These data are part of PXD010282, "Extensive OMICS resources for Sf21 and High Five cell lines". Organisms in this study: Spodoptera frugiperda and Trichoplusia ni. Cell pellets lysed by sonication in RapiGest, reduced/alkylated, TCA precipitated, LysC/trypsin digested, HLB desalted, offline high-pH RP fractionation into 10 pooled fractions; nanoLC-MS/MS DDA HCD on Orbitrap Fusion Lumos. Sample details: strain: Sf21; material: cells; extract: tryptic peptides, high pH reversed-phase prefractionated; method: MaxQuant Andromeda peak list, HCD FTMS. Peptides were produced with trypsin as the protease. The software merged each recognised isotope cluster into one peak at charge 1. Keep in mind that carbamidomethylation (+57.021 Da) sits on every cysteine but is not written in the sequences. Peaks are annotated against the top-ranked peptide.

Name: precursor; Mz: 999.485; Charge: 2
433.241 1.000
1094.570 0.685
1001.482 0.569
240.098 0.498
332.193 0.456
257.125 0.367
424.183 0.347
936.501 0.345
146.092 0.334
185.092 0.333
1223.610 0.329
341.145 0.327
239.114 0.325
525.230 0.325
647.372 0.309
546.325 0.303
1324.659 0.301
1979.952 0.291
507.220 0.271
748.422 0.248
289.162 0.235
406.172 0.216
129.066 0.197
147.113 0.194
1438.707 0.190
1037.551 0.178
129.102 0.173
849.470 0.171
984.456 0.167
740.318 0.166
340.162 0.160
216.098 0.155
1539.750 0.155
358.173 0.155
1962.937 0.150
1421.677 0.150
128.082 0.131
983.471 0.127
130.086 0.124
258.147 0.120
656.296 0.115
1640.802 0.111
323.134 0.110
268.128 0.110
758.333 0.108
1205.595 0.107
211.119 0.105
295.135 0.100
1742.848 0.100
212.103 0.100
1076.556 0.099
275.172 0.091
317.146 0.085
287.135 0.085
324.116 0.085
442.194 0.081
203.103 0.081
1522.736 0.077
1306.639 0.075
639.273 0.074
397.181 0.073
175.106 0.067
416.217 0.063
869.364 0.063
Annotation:
147.11  y1 +K
275.17  y2 +Q
332.19  y3 +G
433.24  y4 +T
546.33  y5 +I
647.37  y6 +T
748.42  y7 +T
849.47  y8 +T
936.50  y9 +S
1037.55  y10 +T
1094.57  y11 +G
1223.61  y12 +E
1324.66  y13 +T
1438.71  y14 +N
1539.75  y15 +T
1640.80  y16 +T
257.13  b2 +QQ
358.17  b3 +T
129.10  y1-18
130.09  y1-17
258.15  y2-17
416.22  y4-17
1076.56  y11-18
1205.60  y12-18
1306.64  y13-18
1421.68  y14-17
1522.74  y15-17
239.11  b2-18
240.10  b2-17
340.16  b3-18
341.15  b3-17
442.19  b4-17
656.30  b6-18
758.33  b7-17
175.11  int TT-28
185.09  int TT-18
203.10  int TT
216.10  int TN
287.14  int TGQ
317.15  int TTN
Call: QQTTTNTEGTSTTTITGQK (99%)
Modifications: none
Molecular formula: C79H136N24O36
Monoisotopic mass: 1996.9549 Da
Cleavages seen: 17 of 18
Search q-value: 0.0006
Measured neutral mass: 1996.955 Da
Stretches of unproven order: none